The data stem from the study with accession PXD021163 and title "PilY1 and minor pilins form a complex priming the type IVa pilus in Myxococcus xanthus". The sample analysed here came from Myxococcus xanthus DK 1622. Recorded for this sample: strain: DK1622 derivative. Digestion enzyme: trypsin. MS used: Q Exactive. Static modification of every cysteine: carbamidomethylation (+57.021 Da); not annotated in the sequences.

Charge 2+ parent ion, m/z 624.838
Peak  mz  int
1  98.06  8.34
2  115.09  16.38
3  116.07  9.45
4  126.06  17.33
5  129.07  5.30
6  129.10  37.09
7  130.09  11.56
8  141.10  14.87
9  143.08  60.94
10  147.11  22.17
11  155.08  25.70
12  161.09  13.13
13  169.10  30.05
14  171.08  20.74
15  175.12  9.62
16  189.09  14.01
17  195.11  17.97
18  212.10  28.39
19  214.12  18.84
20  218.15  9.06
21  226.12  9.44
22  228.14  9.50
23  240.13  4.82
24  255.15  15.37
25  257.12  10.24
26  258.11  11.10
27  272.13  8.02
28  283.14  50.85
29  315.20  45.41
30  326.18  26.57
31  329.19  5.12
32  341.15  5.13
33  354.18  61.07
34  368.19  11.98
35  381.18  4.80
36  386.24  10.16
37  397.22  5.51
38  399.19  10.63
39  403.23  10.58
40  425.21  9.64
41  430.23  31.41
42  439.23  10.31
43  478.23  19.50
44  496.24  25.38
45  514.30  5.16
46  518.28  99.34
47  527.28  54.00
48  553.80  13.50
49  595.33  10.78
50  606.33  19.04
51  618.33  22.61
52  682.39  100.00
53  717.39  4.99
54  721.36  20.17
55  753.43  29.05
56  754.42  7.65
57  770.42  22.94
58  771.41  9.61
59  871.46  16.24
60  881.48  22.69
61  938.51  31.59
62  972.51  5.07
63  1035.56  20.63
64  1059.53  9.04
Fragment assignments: 147.11 -> y1 +K, 218.15 -> y2 +A, 315.20 -> y3 +P, 386.24 -> y4 +A, 514.30 -> y6 +GA, 682.39 -> y8 +PA, 753.43 -> y9 +A, 881.48 -> y11 +GA, 938.51 -> y12 +G, 1035.56 -> y13 +P, 518.28 -> y13^2, 553.80 -> y14^2 +A, 143.08 -> b2 +AA, 214.12 -> b3 +A, 368.19 -> b5 +PG, 425.21 -> b6 +G, 129.10 -> y1-H2O, 130.09 -> y1-NH3, 115.09 -> a2, 397.22 -> a6, 129.07 -> GA internal, 141.10 -> AP-CO internal, 155.08 -> PG internal, 169.10 -> AP internal, 212.10 -> PGG internal, 226.12 -> APG internal, 240.13 -> AAP internal, 257.12 -> GGAA internal, 283.14 -> APGG internal, 354.18 -> PGGAA internal
ID: AAAPGGAAPAGAAPAK - high
Chemical formula: C54H89N17O17
Matched intensity: 62%
Organism: Myxococcus xanthus
Residues whose order the peaks leave open: P9-A10, G11-A12